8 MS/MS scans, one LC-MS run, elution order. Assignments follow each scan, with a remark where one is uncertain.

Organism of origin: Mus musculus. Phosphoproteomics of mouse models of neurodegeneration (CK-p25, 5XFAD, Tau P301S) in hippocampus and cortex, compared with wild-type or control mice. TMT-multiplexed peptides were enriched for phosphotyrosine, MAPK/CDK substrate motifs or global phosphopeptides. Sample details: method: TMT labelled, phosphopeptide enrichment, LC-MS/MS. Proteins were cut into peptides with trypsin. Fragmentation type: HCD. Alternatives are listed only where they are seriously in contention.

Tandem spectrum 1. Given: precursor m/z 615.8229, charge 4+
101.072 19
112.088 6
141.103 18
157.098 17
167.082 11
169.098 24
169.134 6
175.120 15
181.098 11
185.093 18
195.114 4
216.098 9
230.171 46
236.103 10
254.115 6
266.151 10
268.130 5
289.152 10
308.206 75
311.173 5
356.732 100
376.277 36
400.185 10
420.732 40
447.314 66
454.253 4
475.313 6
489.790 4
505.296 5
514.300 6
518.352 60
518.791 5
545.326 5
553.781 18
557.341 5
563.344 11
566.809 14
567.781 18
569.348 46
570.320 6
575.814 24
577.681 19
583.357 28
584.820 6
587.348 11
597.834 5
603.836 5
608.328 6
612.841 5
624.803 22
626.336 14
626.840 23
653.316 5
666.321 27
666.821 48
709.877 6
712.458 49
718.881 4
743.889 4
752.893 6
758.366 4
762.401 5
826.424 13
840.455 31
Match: [TMT6plex]-NSRPSS[Phospho]PVNTPSSQPPAAK[TMT6plex]
Certainty: 0.80
Also possible: [TMT6plex]-NSRPS[Phospho]SPVNTPSSQPPAAK[TMT6plex] (0.15)
Identified fragments, taking the likeliest candidate:
101.072 19 immonium Q
112.088 6 immonium R-NH3
141.103 18 int PA-CO
157.098 17 int PS-CO
167.082 11 int PS-H2O
169.098 24 int PA
169.134 6 ?
175.120 15 ?
181.098 11 ?
185.093 18 int PS
195.114 4 int PP
216.098 9 int NT
230.171 46 tag ion
236.103 10 ?
254.115 6 ?
266.151 10 int PPA
268.130 5 ?
289.152 10 ?
308.206 75 y4++
311.173 5 int PVN
356.732 100 y5++
376.277 36 y1
400.185 10 int NTPS
420.732 40 b6-H3PO4++
447.314 66 y2
454.253 4 ?
475.313 6 ?
489.790 4 ?
505.296 5 ?
514.300 6 ?
518.352 60 y3
518.791 5 b8-H3PO4++
545.326 5 ?
553.781 18 ?
557.341 5 ?
563.344 11 ?
566.809 14 ?
567.781 18 b8++
569.348 46 ?
570.320 6 b3-NH3
575.814 24 b9-H3PO4++
577.681 19 ?
583.357 28 ?
584.820 6 ?
587.348 11 b3
597.834 5 y10-H2O++
603.836 5 ?
608.328 6 ?
612.841 5 ?
624.803 22 b9++
626.336 14 b10-H3PO4++
626.840 23 ?
653.316 5 ?
666.321 27 b10-H2O++
666.821 48 ?
709.877 6 ?
712.458 49 y5
718.881 4 ?
743.889 4 ?
752.893 6 ?
758.366 4 b12-H2O++
762.401 5 ?
826.424 13 ?
840.455 31 b6-H3PO4

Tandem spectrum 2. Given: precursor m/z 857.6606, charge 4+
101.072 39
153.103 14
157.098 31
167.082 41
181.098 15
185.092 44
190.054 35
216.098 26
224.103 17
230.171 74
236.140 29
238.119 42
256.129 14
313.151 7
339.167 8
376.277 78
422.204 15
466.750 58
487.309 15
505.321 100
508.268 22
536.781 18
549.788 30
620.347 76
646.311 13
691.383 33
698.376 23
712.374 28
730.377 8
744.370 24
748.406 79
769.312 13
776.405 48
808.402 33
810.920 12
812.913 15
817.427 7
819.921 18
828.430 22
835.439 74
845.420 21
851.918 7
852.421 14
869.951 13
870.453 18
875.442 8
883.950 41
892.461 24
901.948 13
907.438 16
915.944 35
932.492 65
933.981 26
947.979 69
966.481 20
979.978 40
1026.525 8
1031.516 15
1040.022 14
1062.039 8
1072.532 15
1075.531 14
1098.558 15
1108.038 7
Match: [Acetyl]-M[Oxidation]EEGGRDK[TMT6plex]TPVQSQQPSATT[Phospho]PSGADEK[TMT6plex]
Certainty: 0.85
Also possible: [Acetyl]-M[Oxidation]EEGGRDK[TMT6plex]TPVQSQQPS[Phospho]ATTPSGADEK[TMT6plex] (0.10)
Calculated mass: 3426.6016 Da
Precursor mass error: +3.4 ppm
Bond coverage: 14 of 26
Identified fragments, taking the likeliest candidate:
101.072 39 immonium Q
153.103 14 ?
157.098 31 int PS-CO
167.082 41 int PS-H2O
181.098 15 ?
185.092 44 int PS
190.054 35 b1
216.098 26 int QS
224.103 17 ?
230.171 74 tag ion
236.140 29 ?
238.119 42 int PSA-H2O
256.129 14 int PSA
313.151 7 int QPS
339.167 8 ?
376.277 78 y1
422.204 15 ?
466.750 58 y7++
487.309 15 y2-H2O
505.321 100 y2
508.268 22 y8-H3PO4++
536.781 18 ?
549.788 30 ?
620.347 76 y3
646.311 13 b9++
691.383 33 y4
698.376 23 ?
712.374 28 ?
730.377 8 ?
744.370 24 b11++
748.406 79 y5
769.312 13 b7-CH4SO
776.405 48 ?
808.402 33 b12++
810.920 12 ?
812.913 15 ?
817.427 7 y6-H2O
819.921 18 ?
828.430 22 ?
835.439 74 y6
845.420 21 ?
851.918 7 b13++
852.421 14 ?
869.951 13 ?
870.453 18 ?
875.442 8 ?
883.950 41 ?
892.461 24 ?
901.948 13 ?
907.438 16 b14-NH3++
915.944 35 b14++
932.492 65 y7
933.981 26 ?
947.979 69 ?
966.481 20 ?
979.978 40 b15++
1026.525 8 ?
1031.516 15 ?
1040.022 14 ?
1062.039 8 ?
1072.532 15 ?
1075.531 14 ?
1098.558 15 ?
1108.038 7 ?

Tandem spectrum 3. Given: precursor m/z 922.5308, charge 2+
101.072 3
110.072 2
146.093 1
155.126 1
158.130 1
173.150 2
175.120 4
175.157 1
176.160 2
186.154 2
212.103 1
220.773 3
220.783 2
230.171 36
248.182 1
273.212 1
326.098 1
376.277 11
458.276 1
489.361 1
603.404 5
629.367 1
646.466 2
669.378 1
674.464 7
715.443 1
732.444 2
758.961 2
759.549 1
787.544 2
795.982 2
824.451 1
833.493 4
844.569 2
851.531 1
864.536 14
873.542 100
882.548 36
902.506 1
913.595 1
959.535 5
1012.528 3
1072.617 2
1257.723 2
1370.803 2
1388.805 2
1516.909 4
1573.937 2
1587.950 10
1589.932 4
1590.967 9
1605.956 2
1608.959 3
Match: [TMT6plex]-SK[TMT6plex]IGS[Phospho]TENLK[TMT6plex]
Certainty: 0.98
Calculated mass: 1843.0425 Da
Precursor mass error: +2.5 ppm
Bond coverage: 8 of 9
Identified fragments:
101.072 3 ?
110.072 2 ?
146.093 1 ?
155.126 1 ?
158.130 1 ?
173.150 2 ?
175.120 4 ?
175.157 1 ?
176.160 2 ?
186.154 2 ?
212.103 1 ?
220.773 3 ?
220.783 2 ?
230.171 36 tag ion
248.182 1 ?
273.212 1 ?
326.098 1 ?
376.277 11 y1
458.276 1 ?
489.361 1 y2
603.404 5 y3
629.367 1 b8-H3PO4++
646.466 2 a2
669.378 1 ?
674.464 7 b2
715.443 1 y9-H3PO4++
732.444 2 y4
758.961 2 ?
759.549 1 a3
787.544 2 b3
795.982 2 ?
824.451 1 ?
833.493 4 y5
844.569 2 b4
851.531 1 ?
864.536 14 ?
873.542 100 p-H3PO4++
882.548 36 ?
902.506 1 y6-H3PO4
913.595 1 b5-H3PO4
959.535 5 y7-H3PO4
1012.528 3 ?
1072.617 2 y8-H3PO4
1257.723 2 b8-H3PO4
1370.803 2 b9-H3PO4
1388.805 2 ?
1516.909 4 ?
1573.937 2 ?
1587.950 10 ?
1589.932 4 ?
1590.967 9 ?
1605.956 2 ?
1608.959 3 ?

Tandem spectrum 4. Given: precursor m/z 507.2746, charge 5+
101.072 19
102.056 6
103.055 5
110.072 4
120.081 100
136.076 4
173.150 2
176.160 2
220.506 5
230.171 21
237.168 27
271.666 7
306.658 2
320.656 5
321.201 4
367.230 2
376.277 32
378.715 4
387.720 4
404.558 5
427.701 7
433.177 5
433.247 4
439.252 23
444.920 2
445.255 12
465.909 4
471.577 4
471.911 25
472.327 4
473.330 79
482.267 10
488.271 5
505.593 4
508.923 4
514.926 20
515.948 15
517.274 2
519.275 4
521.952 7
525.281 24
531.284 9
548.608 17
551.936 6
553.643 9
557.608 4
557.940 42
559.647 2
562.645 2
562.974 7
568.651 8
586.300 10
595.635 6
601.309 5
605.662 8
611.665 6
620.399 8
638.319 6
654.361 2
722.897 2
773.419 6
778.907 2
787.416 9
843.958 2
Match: [TMT6plex]-S[Phospho]RSVDK[TMT6plex]SDEELQFPK[TMT6plex]
Certainty: 0.50
Also possible: [TMT6plex]-SRS[Phospho]VDK[TMT6plex]SDEELQFPK[TMT6plex] (0.45)
Identified fragments, taking the likeliest candidate:
101.072 19 immonium Q
102.056 6 immonium E
103.055 5 ?
110.072 4 ?
120.081 100 immonium F
136.076 4 ?
173.150 2 ?
176.160 2 ?
220.506 5 ?
230.171 21 tag ion
237.168 27 y2++
271.666 7 b3-H3PO4++
306.658 2 ?
320.656 5 b3++
321.201 4 b4-H3PO4++
367.230 2 ?
376.277 32 y1
378.715 4 b5-H3PO4++
387.720 4 ?
404.558 5 b6+++
427.701 7 b5++
433.177 5 ?
433.247 4 ?
439.252 23 ?
444.920 2 ?
445.255 12 ?
465.909 4 ?
471.577 4 ?
471.911 25 b8+++
472.327 4 ?
473.330 79 y2
482.267 10 ?
488.271 5 ?
505.593 4 ?
508.923 4 ?
514.926 20 b9+++
515.948 15 ?
517.274 2 ?
519.275 4 ?
521.952 7 ?
525.281 24 a2
531.284 9 ?
548.608 17 ?
551.936 6 ?
553.643 9 ?
557.608 4 ?
557.940 42 b10+++
559.647 2 ?
562.645 2 ?
562.974 7 ?
568.651 8 ?
586.300 10 ?
595.635 6 b11+++
601.309 5 ?
605.662 8 ?
611.665 6 ?
620.399 8 y3
638.319 6 b12+++
654.361 2 ?
722.897 2 b9-H3PO4++
773.419 6 ?
778.907 2 ?
787.416 9 b10-H3PO4++
843.958 2 b11-H3PO4++

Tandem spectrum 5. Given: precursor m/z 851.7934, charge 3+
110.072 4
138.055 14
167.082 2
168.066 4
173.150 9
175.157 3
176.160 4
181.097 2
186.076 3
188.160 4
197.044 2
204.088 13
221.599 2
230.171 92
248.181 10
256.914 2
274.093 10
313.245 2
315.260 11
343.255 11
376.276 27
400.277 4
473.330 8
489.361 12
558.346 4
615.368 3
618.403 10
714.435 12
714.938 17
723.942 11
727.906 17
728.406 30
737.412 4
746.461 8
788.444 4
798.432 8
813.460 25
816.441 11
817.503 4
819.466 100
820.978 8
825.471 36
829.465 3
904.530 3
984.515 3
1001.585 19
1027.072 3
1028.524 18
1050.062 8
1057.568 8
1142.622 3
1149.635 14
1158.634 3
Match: [TMT6plex]-LGTGGGGSPDK[TMT6plex]S[Phospho]PSAQELK[TMT6plex]
Certainty: 0.99
Calculated mass: 2552.3456 Da
Precursor mass error: +5.0 ppm
Bond coverage: 13 of 18
Identified fragments:
110.072 4 ?
138.055 14 ?
167.082 2 ?
168.066 4 ?
173.150 9 ?
175.157 3 ?
176.160 4 ?
181.097 2 ?
186.076 3 ?
188.160 4 ?
197.044 2 ?
204.088 13 ?
221.599 2 ?
230.171 92 tag ion
248.181 10 ?
256.914 2 ?
274.093 10 ?
313.245 2 ?
315.260 11 a1
343.255 11 b1
376.276 27 y1
400.277 4 b2
473.330 8 a3
489.361 12 y2
558.346 4 b4
615.368 3 b5
618.403 10 y3
714.435 12 y9-H3PO4++
714.938 17 y9-H3PO4++ 13C
723.942 11 ?
727.906 17 b12-H3PO4++
728.406 30 b12-H3PO4++ 13C
737.412 4 ?
746.461 8 y4
788.444 4 a8
798.432 8 b8-H2O
813.460 25 ?
816.441 11 b8
817.503 4 y5
819.466 100 ?
820.978 8 ?
825.471 36 ?
829.465 3 ?
904.530 3 y6
984.515 3 ?
1001.585 19 y7
1027.072 3 ?
1028.524 18 b10
1050.062 8 ?
1057.568 8 ?
1142.622 3 ?
1149.635 14 ?
1158.634 3 ?

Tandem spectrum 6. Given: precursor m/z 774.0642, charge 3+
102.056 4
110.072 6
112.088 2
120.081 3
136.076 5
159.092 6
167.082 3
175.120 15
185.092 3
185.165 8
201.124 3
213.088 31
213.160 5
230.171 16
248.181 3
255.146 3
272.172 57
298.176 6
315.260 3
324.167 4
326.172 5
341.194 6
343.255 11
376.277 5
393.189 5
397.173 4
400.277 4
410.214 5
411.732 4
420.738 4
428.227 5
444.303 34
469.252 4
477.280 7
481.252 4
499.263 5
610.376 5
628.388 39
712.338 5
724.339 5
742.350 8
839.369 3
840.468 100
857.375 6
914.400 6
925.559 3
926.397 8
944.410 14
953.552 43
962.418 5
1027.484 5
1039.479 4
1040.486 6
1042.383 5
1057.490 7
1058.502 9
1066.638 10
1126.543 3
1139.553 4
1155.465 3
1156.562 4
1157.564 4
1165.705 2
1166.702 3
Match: [TMT6plex]-LTPSPDIIVLSDNEASS[Phospho]PR
Certainty: 0.98
Calculated mass: 2319.1562 Da
Precursor mass error: +6.3 ppm
Bond coverage: 10 of 18
Identified fragments:
102.056 4 immonium E
110.072 6 ?
112.088 2 immonium R-NH3
120.081 3 ?
136.076 5 ?
159.092 6 ?
167.082 3 int PS-H2O
175.120 15 y1
185.092 3 int PS
185.165 8 int IV-CO
201.124 3 int LS
213.088 31 int PD
213.160 5 int IV
230.171 16 tag ion
248.181 3 ?
255.146 3 y2-NH3
272.172 57 y2
298.176 6 ?
315.260 3 a1
324.167 4 ?
326.172 5 int PDI
341.194 6 y3-H3PO4
343.255 11 b1
376.277 5 ?
393.189 5 ?
397.173 4 int PSPD
400.277 4 ?
410.214 5 ?
411.732 4 ?
420.738 4 ?
428.227 5 y4-H3PO4
444.303 34 b2
469.252 4 ?
477.280 7 ?
481.252 4 ?
499.263 5 y5-H3PO4
610.376 5 b4-H2O
628.388 39 b4
712.338 5 ?
724.339 5 ?
742.350 8 y7-H3PO4
839.369 3 ?
840.468 100 b6
857.375 6 y8-H3PO4
914.400 6 ?
925.559 3 a7
926.397 8 ?
944.410 14 y9-H3PO4
953.552 43 b7
962.418 5 ?
1027.484 5 ?
1039.479 4 ?
1040.486 6 ?
1042.383 5 y9
1057.490 7 y10-H3PO4
1058.502 9 y10-H3PO4 13C
1066.638 10 b8
1126.543 3 ?
1139.553 4 ?
1155.465 3 y10
1156.562 4 y11-H3PO4
1157.564 4 y11-H3PO4 13C
1165.705 2 b9
1166.702 3 ?

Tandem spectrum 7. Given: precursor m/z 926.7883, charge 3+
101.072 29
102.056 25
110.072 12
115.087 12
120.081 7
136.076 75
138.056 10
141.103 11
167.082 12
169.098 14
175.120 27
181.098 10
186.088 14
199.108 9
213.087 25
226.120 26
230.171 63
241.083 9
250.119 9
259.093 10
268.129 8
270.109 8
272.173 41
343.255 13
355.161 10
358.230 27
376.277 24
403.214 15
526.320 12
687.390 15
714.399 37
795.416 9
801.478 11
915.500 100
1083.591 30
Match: [TMT6plex]-LQESIDPAGEETISPTS[Phospho]PTLMPR
Certainty: 0.55
Also possible: [TMT6plex]-LQESIDPAGEETIS[Phospho]PTSPTLMPR (0.25); [TMT6plex]-LQESIDPAGEETISPT[Phospho]SPTLMPR (0.05); something unlisted (0.15)
Identified fragments, taking the likeliest candidate:
101.072 29 immonium Q
102.056 25 immonium E
110.072 12 ?
115.087 12 ?
120.081 7 ?
136.076 75 ?
138.056 10 ?
141.103 11 ?
167.082 12 ?
169.098 14 ?
175.120 27 y1
181.098 10 ?
186.088 14 ?
199.108 9 ?
213.087 25 ?
226.120 26 int PAG
230.171 63 tag ion
241.083 9 ?
250.119 9 ?
259.093 10 ?
268.129 8 ?
270.109 8 ?
272.173 41 y2
343.255 13 b1
355.161 10 int PAGE
358.230 27 ?
376.277 24 ?
403.214 15 y3
526.320 12 ?
687.390 15 b4
714.399 37 y6
795.416 9 ?
801.478 11 ?
915.500 100 b6
1083.591 30 b8

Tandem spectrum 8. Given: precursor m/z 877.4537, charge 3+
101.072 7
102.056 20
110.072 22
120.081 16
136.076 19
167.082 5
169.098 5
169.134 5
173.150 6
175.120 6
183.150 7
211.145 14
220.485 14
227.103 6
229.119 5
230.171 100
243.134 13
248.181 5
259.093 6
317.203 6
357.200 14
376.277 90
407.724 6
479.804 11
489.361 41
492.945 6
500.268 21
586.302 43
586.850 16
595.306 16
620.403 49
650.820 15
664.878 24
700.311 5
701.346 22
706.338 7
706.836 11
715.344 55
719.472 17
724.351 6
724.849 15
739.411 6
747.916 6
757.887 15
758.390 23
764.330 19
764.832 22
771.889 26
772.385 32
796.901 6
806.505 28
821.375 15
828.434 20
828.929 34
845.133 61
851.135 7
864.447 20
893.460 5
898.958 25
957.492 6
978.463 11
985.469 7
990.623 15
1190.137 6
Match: [TMT6plex]-SNS[Phospho]GRELTDEEILASVMIK[TMT6plex]
Certainty: 0.90
Also possible: [TMT6plex]-S[Phospho]NSGRELTDEEILASVMIK[TMT6plex] (0.05)
Calculated mass: 2629.3440 Da
Precursor mass error: -1.8 ppm
Bond coverage: 8 of 18
Identified fragments, taking the likeliest candidate:
101.072 7 ?
102.056 20 immonium E
110.072 22 ?
120.081 16 ?
136.076 19 ?
167.082 5 ?
169.098 5 ?
169.134 5 ?
173.150 6 ?
175.120 6 ?
183.150 7 ?
211.145 14 ?
220.485 14 ?
227.103 6 ?
229.119 5 ?
230.171 100 tag ion
243.134 13 ?
248.181 5 ?
259.093 6 ?
317.203 6 b1
357.200 14 b5-H3PO4++
376.277 90 y1
407.724 6 ?
479.804 11 ?
489.361 41 y2
492.945 6 ?
500.268 21 b3-H3PO4
586.302 43 b9-H3PO4++
586.850 16 ?
595.306 16 ?
620.403 49 y3
650.820 15 b10-H3PO4++
664.878 24 ?
700.311 5 ?
701.346 22 ?
706.338 7 ?
706.836 11 ?
715.344 55 b11-H3PO4++
719.472 17 y4
724.351 6 ?
724.849 15 ?
739.411 6 ?
747.916 6 ?
757.887 15 ?
758.390 23 ?
764.330 19 b11++
764.832 22 b11++ 13C
771.889 26 b12-H3PO4++
772.385 32 b12-H3PO4++ 13C
796.901 6 ?
806.505 28 y5
821.375 15 ?
828.434 20 b13-H3PO4++
828.929 34 b13-H3PO4++ 13C
845.133 61 ?
851.135 7 ?
864.447 20 ?
893.460 5 ?
898.958 25 ?
957.492 6 ?
978.463 11 ?
985.469 7 ?
990.623 15 y7
1190.137 6 ?